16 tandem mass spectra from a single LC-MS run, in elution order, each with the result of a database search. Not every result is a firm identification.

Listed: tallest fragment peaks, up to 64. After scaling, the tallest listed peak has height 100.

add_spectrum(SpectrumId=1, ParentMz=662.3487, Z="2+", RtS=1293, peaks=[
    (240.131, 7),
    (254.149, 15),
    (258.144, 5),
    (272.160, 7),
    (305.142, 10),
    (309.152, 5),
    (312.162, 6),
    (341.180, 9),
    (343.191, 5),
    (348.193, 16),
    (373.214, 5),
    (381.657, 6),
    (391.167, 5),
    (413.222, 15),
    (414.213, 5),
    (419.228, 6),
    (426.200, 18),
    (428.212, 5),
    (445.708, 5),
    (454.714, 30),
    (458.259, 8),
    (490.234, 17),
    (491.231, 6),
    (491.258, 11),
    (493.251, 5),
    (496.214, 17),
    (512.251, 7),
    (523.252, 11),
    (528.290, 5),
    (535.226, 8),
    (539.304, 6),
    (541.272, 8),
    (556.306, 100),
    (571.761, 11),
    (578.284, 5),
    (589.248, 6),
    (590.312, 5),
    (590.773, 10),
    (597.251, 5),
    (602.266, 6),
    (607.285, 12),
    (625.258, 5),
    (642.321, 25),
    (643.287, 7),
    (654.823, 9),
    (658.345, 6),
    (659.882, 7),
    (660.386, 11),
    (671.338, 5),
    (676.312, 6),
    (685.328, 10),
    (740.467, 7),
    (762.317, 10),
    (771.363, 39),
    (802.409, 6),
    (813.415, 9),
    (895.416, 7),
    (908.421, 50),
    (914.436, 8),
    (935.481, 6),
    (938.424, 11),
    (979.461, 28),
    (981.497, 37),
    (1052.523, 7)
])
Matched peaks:
- 556.306: y(5)
- 671.338: y(6)
- 813.415: y(8)
- 981.497: y(10)
- 491.258: y(10)^2
- 1052.523: y(11)
- 272.160: b(3)
- 258.144: y(2)-NH3
- 254.149: b(3)-H2O
- 426.200: internal PAAAD
- 523.252: internal PAAADP
Potential peptides:
1. ATVAPAAADPPSQK: 80%

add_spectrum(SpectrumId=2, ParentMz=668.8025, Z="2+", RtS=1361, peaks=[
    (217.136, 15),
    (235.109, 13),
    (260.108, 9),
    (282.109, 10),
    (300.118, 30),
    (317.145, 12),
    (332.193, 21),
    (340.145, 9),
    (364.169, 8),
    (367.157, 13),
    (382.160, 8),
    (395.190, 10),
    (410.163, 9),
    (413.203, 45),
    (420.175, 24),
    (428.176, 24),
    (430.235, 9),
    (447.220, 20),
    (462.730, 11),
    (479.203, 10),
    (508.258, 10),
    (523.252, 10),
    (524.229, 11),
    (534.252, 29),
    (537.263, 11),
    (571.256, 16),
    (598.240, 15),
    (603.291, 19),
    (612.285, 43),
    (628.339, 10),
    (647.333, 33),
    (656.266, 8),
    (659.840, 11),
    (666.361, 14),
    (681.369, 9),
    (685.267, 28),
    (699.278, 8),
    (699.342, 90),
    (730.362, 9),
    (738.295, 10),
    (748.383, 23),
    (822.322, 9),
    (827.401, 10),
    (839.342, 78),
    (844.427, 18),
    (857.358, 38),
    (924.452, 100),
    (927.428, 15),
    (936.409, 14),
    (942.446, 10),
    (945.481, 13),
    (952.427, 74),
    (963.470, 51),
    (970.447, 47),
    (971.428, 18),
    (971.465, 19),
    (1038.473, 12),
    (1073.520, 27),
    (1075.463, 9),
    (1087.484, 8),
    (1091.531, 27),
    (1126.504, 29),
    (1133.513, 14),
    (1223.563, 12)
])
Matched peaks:
- 367.157: y(3)
- 598.240: b(5)
- 685.267: b(6)
- 857.358: b(8)
- 970.447: b(9)
- 1133.513: b(10)
- 738.295: b(7)-H2O
- 839.342: b(8)-H2O
- 420.175: b(8)-H2O^2
- 952.427: b(9)-H2O
- 942.446: a(9)
Potential peptides:
1. NSVC[Carbamidomethyl]HSATIYAN: 65%

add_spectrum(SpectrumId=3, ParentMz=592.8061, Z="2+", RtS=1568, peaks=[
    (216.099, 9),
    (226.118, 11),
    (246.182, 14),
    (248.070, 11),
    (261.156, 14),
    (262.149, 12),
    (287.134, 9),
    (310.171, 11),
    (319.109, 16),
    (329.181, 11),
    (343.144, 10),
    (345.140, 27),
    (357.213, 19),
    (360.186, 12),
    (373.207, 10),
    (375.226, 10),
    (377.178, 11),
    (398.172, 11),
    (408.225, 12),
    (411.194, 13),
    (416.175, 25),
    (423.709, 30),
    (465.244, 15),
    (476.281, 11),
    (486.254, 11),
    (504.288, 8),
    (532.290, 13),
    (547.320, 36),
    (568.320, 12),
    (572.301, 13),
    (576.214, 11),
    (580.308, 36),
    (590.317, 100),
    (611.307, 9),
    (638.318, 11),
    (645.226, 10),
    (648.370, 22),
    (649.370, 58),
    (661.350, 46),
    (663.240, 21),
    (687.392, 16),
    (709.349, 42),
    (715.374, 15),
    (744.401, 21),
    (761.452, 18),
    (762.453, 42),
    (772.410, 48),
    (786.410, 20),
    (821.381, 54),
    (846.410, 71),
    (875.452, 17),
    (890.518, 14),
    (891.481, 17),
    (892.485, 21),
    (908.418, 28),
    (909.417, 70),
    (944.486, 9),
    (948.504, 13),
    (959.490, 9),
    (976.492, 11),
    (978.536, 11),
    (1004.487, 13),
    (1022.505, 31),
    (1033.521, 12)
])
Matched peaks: -
Potential peptides: unassigned

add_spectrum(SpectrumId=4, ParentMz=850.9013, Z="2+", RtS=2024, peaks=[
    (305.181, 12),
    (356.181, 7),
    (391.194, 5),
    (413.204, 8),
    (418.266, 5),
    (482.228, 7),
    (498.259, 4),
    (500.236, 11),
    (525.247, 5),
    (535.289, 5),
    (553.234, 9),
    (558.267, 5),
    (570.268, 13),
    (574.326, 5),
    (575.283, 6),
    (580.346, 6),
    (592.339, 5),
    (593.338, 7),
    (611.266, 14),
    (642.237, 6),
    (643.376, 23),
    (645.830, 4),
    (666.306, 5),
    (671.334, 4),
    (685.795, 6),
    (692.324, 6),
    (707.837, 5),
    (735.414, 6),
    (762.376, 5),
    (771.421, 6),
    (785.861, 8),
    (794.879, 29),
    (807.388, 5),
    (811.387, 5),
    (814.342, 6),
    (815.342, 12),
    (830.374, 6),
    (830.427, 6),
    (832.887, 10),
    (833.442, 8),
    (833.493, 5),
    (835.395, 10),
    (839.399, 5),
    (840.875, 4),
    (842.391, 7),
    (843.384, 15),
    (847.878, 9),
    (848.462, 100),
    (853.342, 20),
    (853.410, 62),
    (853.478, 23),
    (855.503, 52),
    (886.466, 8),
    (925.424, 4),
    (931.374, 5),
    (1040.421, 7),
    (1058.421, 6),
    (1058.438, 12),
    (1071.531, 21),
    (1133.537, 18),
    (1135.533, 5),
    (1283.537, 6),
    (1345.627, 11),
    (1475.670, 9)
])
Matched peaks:
- 305.181: y(3)
- 418.266: y(4)
- 643.376: y(6)
- 886.466: y(8)
- 1345.627: y(13)
- 356.181: b(3)
- 413.204: b(4)
- 500.236: b(5)
- 815.342: b(8)
- 1058.421: b(10)
- 1283.537: b(12)
- 482.228: b(5)-H2O
- 611.266: b(6)-H2O
- 1040.421: b(10)-H2O
- 842.391: prec-NH3^2
Potential peptides:
1. [Delta:H(2)C(2)]-ISEGSEGEDQPQITGK: 85%

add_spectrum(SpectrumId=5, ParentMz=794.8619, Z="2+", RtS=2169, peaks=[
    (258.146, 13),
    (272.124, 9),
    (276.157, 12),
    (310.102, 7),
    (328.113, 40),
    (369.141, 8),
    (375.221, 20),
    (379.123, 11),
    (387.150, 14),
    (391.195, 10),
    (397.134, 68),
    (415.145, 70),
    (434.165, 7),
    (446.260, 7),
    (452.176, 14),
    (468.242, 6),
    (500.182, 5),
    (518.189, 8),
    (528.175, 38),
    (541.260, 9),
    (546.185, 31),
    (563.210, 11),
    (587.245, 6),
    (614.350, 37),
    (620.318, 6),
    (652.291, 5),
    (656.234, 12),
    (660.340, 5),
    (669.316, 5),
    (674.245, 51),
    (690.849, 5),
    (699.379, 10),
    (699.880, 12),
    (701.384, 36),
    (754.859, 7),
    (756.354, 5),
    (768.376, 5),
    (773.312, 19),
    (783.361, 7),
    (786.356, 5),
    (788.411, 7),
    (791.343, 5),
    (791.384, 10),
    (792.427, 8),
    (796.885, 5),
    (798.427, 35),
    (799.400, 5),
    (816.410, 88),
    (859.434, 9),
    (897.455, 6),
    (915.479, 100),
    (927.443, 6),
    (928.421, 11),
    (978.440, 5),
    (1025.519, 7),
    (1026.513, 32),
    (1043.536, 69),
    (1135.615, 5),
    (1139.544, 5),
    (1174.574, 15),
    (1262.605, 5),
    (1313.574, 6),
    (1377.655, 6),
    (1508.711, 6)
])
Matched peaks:
- 276.157: y(2)
- 375.221: y(3)
- 446.260: y(4)
- 614.350: y(6)
- 701.384: y(7)
- 816.410: y(8)
- 915.479: y(9)
- 1043.536: y(10)
- 1174.574: y(11)
- 328.113: b(3)
- 415.145: b(4)
- 546.185: b(5)
- 674.245: b(6)
- 773.312: b(7)
- 1313.574: b(13)
- 258.146: y(2)-H2O
- 1025.519: y(10)-H2O
- 1026.513: y(10)-NH3
- 310.102: b(3)-H2O
- 397.134: b(4)-H2O
- 528.175: b(5)-H2O
- 656.234: b(6)-H2O
- 387.150: a(4)
- 518.189: a(5)
- 786.356: prec-NH3^2
- 468.242: internal PAAVE
Potential peptides:
1. [Delta:H(2)C(2)]-EGDSMQVDSPAAVEK: 90%

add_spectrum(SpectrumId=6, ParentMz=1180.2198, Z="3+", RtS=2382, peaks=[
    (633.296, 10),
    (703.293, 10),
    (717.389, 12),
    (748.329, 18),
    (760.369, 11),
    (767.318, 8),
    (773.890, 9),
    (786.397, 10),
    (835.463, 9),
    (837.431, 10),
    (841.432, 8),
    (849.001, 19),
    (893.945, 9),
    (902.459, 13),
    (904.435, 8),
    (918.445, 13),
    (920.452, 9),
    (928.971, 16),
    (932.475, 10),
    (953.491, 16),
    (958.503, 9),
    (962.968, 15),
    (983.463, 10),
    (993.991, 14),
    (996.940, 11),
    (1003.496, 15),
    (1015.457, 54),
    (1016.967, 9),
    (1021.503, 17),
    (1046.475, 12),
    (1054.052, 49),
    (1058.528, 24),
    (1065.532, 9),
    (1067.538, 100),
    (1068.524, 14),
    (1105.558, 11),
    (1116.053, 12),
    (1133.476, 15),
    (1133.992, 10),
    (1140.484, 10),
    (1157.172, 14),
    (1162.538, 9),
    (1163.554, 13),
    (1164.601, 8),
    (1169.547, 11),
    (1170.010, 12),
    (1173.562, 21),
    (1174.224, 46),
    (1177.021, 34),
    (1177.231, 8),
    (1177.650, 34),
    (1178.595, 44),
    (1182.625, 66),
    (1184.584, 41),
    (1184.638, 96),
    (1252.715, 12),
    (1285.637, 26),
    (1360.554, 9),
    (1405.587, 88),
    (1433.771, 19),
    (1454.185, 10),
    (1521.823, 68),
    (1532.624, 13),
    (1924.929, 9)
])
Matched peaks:
- 633.296: y(5)
- 748.329: y(6)
- 1405.587: y(13)
- 703.293: y(13)^2
- 767.318: y(14)^2
- 902.459: b(17)^2
- 1003.496: b(19)^2
- 1067.538: b(20)^2
- 1116.053: b(21)^2
- 893.945: b(17)-NH3^2
- 1058.528: b(20)-H2O^2
- 1174.224: prec-H2O^3
Potential peptides:
1. RPQLPGNASNANEVVQQTTQPEASSDAN[Deamidated]GQDWK: 35%

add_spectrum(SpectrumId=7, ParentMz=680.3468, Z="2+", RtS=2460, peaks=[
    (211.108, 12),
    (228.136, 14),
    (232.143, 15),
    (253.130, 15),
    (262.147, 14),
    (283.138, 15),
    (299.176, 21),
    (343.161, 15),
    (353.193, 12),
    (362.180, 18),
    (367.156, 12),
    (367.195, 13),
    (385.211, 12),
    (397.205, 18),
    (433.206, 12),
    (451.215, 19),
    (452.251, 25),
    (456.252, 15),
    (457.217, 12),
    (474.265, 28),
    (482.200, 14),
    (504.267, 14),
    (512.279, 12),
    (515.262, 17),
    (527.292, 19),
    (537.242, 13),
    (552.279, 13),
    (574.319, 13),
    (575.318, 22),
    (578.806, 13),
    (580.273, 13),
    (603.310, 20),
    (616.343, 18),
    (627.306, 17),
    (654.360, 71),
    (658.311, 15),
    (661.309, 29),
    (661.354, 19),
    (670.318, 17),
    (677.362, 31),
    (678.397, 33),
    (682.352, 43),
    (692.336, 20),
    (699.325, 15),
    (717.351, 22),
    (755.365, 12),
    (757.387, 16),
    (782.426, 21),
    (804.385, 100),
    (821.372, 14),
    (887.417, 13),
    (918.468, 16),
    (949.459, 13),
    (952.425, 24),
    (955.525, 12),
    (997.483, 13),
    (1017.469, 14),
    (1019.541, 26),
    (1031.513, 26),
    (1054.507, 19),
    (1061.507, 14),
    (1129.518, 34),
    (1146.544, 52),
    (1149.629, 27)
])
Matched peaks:
- 232.143: y(2)
- 474.265: y(4)
- 603.310: y(5)
- 717.351: y(6)
- 804.385: y(7)
- 1031.513: y(9)
- 1146.544: y(10)
- 456.252: y(4)-H2O
- 1129.518: y(10)-NH3
- 343.161: internal DNL
Potential peptides:
1. LVDNLSNELEGR as its M+1 isotope: 90%

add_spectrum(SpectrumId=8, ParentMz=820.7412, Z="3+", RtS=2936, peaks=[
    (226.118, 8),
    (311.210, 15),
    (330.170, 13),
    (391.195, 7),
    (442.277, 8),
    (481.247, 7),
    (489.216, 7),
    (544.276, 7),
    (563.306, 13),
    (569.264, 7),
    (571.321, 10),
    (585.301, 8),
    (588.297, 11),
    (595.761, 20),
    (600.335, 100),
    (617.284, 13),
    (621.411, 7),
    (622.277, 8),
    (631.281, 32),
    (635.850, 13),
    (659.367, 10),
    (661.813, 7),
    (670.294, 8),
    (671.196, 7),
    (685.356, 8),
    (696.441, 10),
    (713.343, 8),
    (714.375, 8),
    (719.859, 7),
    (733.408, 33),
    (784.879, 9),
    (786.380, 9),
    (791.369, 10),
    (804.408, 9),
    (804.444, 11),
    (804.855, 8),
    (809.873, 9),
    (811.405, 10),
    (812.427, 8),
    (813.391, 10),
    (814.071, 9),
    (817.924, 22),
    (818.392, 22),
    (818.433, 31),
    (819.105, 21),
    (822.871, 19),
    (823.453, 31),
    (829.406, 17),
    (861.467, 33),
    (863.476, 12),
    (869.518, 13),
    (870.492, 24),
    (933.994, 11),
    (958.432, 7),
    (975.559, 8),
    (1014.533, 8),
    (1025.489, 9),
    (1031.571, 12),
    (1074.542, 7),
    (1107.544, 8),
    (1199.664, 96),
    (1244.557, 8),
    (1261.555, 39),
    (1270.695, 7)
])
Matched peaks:
- 563.306: y(5)
- 733.408: y(7)
- 804.444: y(8)
- 861.467: y(9)
- 1031.571: y(11)
- 1199.664: y(13)
- 600.335: y(13)^2
- 1270.695: y(14)
- 635.850: y(14)^2
- 1014.533: y(21)^2
- 595.761: b(11)^2
- 1261.555: b(12)
- 631.281: b(12)^2
- 622.277: b(12)-H2O^2
- 791.369: b(16)-H2O^2
- 226.118: internal PAG
Potential peptides:
1. ESSEN[Deamidated]GKTENLAPAGLGAGLTSLDK: 75%
2. ESSENGKTEN[Deamidated]LAPAGLGAGLTSLDK: 10%

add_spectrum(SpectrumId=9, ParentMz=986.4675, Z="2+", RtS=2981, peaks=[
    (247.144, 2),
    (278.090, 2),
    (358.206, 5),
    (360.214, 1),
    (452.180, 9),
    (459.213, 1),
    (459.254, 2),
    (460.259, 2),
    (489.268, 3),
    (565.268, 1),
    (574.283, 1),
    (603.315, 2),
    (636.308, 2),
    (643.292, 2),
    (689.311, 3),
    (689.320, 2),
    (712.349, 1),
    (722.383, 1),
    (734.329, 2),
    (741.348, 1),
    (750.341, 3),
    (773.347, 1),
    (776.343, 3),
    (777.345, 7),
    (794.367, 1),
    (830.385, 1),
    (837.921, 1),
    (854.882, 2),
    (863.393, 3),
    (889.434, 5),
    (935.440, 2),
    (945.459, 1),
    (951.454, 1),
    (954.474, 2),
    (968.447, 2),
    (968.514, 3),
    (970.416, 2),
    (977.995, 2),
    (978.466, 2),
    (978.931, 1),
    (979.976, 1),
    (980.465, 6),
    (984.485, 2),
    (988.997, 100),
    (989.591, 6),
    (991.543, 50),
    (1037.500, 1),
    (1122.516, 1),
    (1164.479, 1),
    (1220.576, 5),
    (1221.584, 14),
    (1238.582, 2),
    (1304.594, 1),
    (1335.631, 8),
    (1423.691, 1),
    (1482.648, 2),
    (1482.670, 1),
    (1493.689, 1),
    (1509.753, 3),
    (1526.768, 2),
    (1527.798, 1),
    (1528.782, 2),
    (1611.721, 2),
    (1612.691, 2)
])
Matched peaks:
- 358.206: y(3)
- 459.254: y(4)
- 574.283: y(5)
- 689.311: y(6)
- 776.343: y(7)
- 889.434: y(8)
- 1220.576: y(11)
- 247.144: b(2)
- 489.268: b(4)
- 636.308: b(5)
- 750.341: b(6)
- 1612.691: b(14)
- 830.385: b(7)-NH3
- 1493.689: b(13)-H2O
- 777.345: y(7) 13C
- 1221.584: y(11) 13C
Potential peptides:
1. FVIEM[Oxidation]NPSFISDDTPNK as its M+2 isotope: 90%

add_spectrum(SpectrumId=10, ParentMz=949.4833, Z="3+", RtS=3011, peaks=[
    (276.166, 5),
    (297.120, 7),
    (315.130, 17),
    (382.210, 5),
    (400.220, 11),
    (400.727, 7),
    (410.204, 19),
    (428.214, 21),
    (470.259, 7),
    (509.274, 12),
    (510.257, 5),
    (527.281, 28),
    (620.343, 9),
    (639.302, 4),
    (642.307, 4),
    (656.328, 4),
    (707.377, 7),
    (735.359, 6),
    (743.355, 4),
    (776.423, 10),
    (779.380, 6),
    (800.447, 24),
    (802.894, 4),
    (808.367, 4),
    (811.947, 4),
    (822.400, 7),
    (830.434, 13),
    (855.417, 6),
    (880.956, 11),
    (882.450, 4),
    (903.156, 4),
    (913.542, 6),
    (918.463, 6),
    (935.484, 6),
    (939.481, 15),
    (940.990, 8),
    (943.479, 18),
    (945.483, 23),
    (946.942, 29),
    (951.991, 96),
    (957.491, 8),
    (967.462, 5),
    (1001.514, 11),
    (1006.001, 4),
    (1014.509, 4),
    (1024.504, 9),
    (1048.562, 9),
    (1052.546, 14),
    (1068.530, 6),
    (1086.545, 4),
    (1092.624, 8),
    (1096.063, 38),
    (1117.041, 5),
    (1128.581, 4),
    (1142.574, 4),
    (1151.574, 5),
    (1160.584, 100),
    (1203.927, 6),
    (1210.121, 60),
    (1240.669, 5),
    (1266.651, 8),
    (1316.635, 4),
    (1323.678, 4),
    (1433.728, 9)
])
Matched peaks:
- 800.447: y(8)
- 400.727: y(8)^2
- 913.542: y(9)
- 1240.669: y(12)
- 830.434: y(16)^2
- 880.956: y(17)^2
- 945.483: y(18)^2
- 1052.546: y(20)^2
- 1096.063: y(21)^2
- 1160.584: y(22)^2
- 1210.121: y(23)^2
- 1266.651: y(24)^2
- 1323.678: y(25)^2
- 315.130: b(3)
- 428.214: b(4)
- 527.281: b(5)
- 656.328: b(6)
- 743.355: b(7)
- 957.491: b(9)
- 1086.545: b(10)
- 967.462: b(18)^2
- 1128.581: y(22)-CH4SO^2
- 1151.574: y(22)-H2O^2
- 297.120: b(3)-H2O
- 410.204: b(4)-H2O
- 509.274: b(5)-H2O
- 510.257: b(5)-NH3
- 639.302: b(6)-NH3
- 939.481: b(9)-H2O
- 1068.530: b(10)-H2O
- 400.220: a(4)
- 943.479: prec-H2O^3
Potential peptides:
1. EANLVESTLETSGM[Oxidation]KPTELPSVSSVPK: 90%

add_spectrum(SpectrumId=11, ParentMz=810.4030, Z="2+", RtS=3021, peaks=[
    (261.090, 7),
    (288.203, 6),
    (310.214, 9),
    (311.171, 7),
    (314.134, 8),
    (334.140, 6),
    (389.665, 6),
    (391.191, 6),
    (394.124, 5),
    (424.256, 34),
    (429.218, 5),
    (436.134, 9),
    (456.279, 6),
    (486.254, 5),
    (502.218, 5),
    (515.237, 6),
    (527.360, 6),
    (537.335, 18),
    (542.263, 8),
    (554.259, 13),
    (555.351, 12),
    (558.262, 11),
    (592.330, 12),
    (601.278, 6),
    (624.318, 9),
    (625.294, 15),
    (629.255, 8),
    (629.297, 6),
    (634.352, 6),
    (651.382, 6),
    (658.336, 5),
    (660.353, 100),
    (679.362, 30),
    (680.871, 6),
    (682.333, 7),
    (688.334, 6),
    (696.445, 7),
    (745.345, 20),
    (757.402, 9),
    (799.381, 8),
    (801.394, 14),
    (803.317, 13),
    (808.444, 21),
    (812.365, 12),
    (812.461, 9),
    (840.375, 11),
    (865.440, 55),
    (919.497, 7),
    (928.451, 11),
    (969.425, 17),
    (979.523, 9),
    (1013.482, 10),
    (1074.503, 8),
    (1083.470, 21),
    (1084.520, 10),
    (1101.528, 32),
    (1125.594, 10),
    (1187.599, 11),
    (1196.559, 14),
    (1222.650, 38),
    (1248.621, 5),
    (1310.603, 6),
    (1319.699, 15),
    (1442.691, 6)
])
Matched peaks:
- 391.191: y(3)
- 554.259: y(4)
- 625.294: y(5)
- 840.375: y(7)
- 969.425: y(8)
- 1083.470: y(9)
- 1196.559: y(10)
- 1310.603: y(11)
- 310.214: b(3)
- 424.256: b(4)
- 537.335: b(5)
- 651.382: b(6)
- 634.352: b(6)-NH3
- 801.394: prec-H2O^2
Potential peptides:
1. [Delta:H(2)C(2)]-LGLNLNENTAYTDR: 85%

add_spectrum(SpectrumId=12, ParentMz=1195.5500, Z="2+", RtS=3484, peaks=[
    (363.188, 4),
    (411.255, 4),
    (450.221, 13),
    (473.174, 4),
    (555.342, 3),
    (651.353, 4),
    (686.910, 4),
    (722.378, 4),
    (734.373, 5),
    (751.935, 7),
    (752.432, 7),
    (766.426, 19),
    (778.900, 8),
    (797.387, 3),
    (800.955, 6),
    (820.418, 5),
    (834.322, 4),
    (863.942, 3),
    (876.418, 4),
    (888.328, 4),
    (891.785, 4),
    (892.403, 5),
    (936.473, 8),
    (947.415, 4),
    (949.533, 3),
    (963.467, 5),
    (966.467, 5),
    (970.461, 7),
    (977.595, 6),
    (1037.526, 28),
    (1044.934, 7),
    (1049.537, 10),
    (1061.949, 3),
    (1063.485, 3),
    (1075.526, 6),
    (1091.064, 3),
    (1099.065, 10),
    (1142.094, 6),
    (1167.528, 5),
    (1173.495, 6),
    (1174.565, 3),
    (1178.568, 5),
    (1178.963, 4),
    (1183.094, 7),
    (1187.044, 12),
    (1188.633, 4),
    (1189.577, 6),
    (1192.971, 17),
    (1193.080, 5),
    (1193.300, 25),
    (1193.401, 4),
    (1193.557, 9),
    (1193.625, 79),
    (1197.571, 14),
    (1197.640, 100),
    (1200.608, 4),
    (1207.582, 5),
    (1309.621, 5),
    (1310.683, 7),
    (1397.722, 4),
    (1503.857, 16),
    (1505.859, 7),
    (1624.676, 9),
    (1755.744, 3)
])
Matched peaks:
- 766.426: y(6)
- 1310.683: y(12)
- 1397.722: y(13)
- 1624.676: b(18)
- 734.373: y(14)-NH3^2
- 888.328: b(10)-H2O
- 1187.044: prec-NH3^2
Potential peptides:
1. EAASN[Deamidated]GNSSSSSPASAAFPLYFAR: 50%
2. EAASNGN[Deamidated]SSSSSPASAAFPLYFAR: 10%

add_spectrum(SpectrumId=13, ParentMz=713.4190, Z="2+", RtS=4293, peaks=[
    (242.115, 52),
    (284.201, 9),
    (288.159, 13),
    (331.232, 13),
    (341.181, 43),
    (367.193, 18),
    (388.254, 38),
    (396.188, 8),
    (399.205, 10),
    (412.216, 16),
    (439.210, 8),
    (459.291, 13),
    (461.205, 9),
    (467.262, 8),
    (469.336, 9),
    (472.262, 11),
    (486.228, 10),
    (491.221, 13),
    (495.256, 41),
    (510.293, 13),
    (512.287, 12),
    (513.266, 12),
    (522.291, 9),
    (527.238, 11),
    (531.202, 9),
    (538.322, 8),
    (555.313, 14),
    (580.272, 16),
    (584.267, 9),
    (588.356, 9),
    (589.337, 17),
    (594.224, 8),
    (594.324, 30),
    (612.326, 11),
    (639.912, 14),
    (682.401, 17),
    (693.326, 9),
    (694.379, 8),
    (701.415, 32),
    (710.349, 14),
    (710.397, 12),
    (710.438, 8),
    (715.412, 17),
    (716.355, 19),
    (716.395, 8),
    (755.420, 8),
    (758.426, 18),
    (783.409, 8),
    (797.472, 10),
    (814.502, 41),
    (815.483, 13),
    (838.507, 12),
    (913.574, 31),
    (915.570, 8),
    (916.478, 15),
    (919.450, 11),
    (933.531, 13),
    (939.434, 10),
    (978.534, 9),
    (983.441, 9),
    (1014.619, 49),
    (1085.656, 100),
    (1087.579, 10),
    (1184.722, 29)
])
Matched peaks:
- 331.232: y(3)
- 388.254: y(4)
- 459.291: y(5)
- 701.415: y(7)
- 814.502: y(8)
- 913.574: y(9)
- 1014.619: y(10)
- 1085.656: y(11)
- 1184.722: y(12)
- 242.115: b(2)
- 341.181: b(3)
- 412.216: b(4)
- 513.266: b(5)
- 612.326: b(6)
- 838.507: b(8)
- 797.472: y(8)-NH3
- 495.256: b(5)-H2O
- 594.324: b(6)-H2O
Potential peptides:
1. [Delta:H(2)C(2)]-TNVATVLLEAGLAK: 85%

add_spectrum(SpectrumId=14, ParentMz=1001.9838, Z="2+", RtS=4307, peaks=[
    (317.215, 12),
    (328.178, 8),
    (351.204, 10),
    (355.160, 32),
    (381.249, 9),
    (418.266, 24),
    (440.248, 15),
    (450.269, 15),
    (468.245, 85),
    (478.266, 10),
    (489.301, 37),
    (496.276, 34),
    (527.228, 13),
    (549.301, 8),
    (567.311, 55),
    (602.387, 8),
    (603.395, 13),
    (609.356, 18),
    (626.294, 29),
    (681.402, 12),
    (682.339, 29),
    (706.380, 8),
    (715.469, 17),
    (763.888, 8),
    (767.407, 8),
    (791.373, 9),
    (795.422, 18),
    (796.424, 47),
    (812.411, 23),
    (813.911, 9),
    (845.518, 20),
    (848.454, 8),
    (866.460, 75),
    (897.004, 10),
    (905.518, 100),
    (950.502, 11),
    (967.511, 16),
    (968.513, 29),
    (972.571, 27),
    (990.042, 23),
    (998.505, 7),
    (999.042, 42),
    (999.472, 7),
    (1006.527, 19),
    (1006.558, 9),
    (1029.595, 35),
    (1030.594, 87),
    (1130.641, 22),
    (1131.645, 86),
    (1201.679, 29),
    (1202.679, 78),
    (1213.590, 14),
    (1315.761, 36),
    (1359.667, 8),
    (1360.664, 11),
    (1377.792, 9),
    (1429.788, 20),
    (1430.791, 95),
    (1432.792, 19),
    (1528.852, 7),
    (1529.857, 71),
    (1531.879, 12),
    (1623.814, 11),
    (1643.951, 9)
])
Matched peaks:
- 706.380: y(6)
- 1359.667: y(13)
- 791.373: b(7)
- 527.228: b(5)-H2O
- 626.294: b(6)-H2O
- 1360.664: y(13) 13C
Potential peptides:
1. [Delta:H(2)C(2)]-LAC[Carbamidomethyl]SSVFGSASGFTDMLVK: 35%

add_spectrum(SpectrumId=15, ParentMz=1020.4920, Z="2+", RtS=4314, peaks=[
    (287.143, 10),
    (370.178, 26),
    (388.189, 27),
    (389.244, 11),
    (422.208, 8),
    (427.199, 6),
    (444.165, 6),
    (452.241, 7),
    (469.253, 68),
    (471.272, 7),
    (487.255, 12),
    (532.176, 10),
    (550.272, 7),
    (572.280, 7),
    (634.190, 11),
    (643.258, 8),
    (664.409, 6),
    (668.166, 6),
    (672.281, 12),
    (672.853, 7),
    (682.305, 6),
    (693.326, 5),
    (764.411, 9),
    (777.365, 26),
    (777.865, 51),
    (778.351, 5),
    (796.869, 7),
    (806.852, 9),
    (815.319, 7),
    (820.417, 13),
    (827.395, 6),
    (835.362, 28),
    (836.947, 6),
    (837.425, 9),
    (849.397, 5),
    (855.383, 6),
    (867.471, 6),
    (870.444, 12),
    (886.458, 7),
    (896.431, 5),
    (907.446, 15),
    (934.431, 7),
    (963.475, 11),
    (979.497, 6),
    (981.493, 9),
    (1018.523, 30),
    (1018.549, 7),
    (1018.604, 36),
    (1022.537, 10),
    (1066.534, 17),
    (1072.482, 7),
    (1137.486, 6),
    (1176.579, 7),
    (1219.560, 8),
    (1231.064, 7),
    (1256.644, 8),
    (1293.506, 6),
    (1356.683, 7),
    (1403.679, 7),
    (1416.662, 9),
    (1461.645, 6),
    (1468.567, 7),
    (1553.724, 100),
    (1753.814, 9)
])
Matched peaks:
- 764.411: y(6)
- 979.497: y(9)
- 1066.534: y(10)
- 1553.724: y(15)
- 777.365: y(15)^2
- 1753.814: y(17)
- 287.143: b(2)
- 388.189: b(3)
- 487.255: b(4)
- 934.431: y(18)-NH3^2
- 370.178: b(3)-H2O
- 469.253: b(4)-H2O
- 855.383: b(8)-H2O
Potential peptides:
1. [Acetyl]-LMTVPSDSTSGSAGNWLFK: 40%

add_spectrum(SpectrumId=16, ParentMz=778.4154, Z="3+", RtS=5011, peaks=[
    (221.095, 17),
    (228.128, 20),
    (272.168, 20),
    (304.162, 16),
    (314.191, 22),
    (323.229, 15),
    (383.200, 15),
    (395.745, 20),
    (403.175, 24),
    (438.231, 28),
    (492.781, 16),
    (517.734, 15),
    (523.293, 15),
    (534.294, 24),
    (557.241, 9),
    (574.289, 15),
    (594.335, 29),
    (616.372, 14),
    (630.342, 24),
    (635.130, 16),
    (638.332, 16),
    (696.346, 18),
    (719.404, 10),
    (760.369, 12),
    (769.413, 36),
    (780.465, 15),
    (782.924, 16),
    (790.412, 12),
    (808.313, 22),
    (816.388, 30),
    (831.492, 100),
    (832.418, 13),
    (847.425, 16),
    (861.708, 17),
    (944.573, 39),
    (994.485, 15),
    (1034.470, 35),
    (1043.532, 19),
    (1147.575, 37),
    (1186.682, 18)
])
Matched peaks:
- 831.492: y(9)
- 944.573: y(10)
- 1186.682: y(12)
- 808.313: b(6)
- 1034.470: b(8)
- 517.734: b(8)^2
- 1147.575: b(9)
- 574.289: b(9)^2
Potential peptides:
1. [Acetyl]-RDDSEYLLLNQLGGILGLSSK: 30%

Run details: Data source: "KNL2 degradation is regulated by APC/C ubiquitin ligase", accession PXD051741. Sample organism: Arabidopsis thaliana. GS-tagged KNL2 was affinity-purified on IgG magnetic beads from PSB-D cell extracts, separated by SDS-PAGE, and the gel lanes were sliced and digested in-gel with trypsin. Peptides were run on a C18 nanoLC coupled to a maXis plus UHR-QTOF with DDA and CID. The sample: extract: IgG bead affinity purification, in-gel tryptic digest. Digestion protease: trypsin. Recorded on maXis.